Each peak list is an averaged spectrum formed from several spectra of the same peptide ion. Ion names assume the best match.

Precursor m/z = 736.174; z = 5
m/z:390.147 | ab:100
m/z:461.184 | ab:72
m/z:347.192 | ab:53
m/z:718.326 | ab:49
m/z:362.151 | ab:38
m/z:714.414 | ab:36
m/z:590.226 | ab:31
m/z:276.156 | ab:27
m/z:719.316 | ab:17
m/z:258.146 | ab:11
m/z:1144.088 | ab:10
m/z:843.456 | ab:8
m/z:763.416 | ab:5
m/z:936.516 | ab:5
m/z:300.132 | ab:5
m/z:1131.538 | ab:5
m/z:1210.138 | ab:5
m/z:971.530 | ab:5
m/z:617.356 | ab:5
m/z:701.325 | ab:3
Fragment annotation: 617.356 -> y_6, 714.414 -> y_7, 843.456 -> y_8, 971.530 -> y_9, 1131.538 -> y_10, 300.132 -> b_3, 936.516 -> b_17^2, 1144.088 -> b_22^2
Interpretation: ANNVGELEKHKDKPVIVVDGSGMQC[Carbamidomethyl]QEPANALTK [low]

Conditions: The sample originates from Escherichia coli. Fragmentation was done with HCD.